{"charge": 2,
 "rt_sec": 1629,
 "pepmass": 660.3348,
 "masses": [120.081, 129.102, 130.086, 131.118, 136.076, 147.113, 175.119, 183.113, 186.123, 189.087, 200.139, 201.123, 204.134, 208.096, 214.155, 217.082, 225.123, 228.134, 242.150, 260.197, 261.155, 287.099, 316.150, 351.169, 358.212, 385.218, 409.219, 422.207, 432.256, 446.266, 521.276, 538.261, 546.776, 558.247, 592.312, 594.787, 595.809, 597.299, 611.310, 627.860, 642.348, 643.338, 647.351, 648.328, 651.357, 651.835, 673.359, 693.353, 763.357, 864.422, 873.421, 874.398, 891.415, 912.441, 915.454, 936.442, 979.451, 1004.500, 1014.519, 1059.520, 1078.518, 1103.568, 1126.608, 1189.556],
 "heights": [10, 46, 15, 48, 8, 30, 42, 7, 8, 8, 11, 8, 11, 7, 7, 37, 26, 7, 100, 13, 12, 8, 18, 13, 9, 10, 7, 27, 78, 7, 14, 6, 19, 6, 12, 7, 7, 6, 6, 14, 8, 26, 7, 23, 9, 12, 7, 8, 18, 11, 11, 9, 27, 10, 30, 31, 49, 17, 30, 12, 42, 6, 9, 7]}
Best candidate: IQVDGNTAVAM[Oxidation]GK [99%]
Mass error: -0.0 ppm
Bond coverage: 10 of 12
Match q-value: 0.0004
Observed mass: 1318.655 Da
Order not fixed by the main ion series: I1-Q2, G5-N6
Fragment ions: y1-H2O at 129.102, y1-NH3 at 130.086, y1 at 147.113, y2-H2O at 186.123, y2 at 204.134, a2 at 214.155, b2-NH3 at 225.123, b2 at 242.150, int. DGN at 287.099, y3 at 351.169, y4 at 422.207, y5 at 521.276, y6 at 592.312, y12-H2O^2+ at 594.787, y7 at 693.353, y9 at 864.422, y10-CH4SO at 915.454, y10 at 979.451, y11-CH4SO at 1014.519, y11 at 1078.518, y12-NH3 at 1189.556

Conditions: Sample details: organism: Metallosphaera javensis and Candidatus Micrarchaeota ARM-1; material: whole cells; treatment: co-culture with symbiont ARM-1. The protein sample was treated with trypsin for digestion. These are HCD spectra acquired on Orbitrap Exploris 480.